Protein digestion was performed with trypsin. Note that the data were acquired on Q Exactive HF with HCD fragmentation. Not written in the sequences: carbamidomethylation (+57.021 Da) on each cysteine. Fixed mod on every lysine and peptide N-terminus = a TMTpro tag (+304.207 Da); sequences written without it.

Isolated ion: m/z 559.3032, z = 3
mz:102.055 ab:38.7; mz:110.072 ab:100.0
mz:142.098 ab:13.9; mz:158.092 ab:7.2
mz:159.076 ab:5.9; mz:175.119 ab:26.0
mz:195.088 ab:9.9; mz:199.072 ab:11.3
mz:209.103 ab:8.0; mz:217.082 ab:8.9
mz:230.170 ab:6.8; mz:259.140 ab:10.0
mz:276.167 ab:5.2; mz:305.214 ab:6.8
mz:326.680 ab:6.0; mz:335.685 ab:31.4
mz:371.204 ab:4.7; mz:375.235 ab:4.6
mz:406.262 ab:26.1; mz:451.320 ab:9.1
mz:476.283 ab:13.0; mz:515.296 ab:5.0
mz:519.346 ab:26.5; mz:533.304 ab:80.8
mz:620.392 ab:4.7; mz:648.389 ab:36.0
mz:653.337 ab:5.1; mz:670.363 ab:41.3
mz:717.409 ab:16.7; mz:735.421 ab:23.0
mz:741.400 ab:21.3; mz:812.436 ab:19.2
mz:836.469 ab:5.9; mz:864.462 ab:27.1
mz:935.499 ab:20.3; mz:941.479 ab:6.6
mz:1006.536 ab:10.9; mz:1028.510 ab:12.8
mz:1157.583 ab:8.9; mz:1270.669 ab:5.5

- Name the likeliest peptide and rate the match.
  1. TLESEAAHGTVTR [0.99]

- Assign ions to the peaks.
  175.119 = y1+ +R, 276.167 = y2+ +T, 375.235 = y3+ +V, 476.283 = y4+ +T, 533.304 = y5+ +G, 670.363 = y6+ +H, 335.685 = y6++, 741.400 = y7+ +A, 371.204 = y7++, 812.436 = y8+ +A, 941.479 = y9+ +E, 1028.510 = y10+ +S, 406.262 = b1+ +T, 519.346 = b2+ +L, 648.389 = b3+ +E, 735.421 = b4+ +S, 864.462 = b5+ +E, 935.499 = b6+ +A, 1006.536 = b7+ +A, 158.092 = y1-NH3+, 259.140 = y2-NH3+, 515.296 = y5-H2O+, 653.337 = y6-NH3+, 326.680 = y6-H2O++, 717.409 = b4-H2O+, 620.392 = a3+, 836.469 = a5+, 159.076 = internal GT, 195.088 = internal HG, 199.072 = internal ES-H2O, 209.103 = internal AH, 217.082 = internal ES, 102.055 = imm E, 110.072 = imm H, 305.214 = cleaved tag

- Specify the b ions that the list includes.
  b1, b2, b3, b4, b5, b6 and b7.